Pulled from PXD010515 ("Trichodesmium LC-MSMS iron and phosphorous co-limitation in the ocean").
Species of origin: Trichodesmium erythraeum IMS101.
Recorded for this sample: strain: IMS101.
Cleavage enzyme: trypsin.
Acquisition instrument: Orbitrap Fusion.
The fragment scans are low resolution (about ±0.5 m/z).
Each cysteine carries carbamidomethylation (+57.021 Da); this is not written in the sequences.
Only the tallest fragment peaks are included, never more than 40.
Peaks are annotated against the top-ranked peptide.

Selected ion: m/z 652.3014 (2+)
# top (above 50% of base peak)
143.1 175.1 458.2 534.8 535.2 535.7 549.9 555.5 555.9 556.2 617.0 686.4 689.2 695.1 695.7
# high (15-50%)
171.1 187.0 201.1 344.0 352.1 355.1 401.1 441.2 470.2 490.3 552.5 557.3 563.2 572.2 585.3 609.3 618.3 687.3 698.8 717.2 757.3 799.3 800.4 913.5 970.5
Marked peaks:
y1 +R	175.1
y4 +PAD	458.2
y6 +EV	686.4
y7 +I	799.3
y8 +N	913.5
y9 +G	970.5
b6	618.3
y6+i	687.3
Match: DSMGNIEVPADR
Assignment confidence: 99%
Modified residues: none
Molecular formula: C52H86N16O21S
Theoretical neutral mass: 1302.5874 Da
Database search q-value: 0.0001
Protein's organism: Trichodesmium erythraeum
Order taken from the database: D1-M3, E7-V8, P9-D11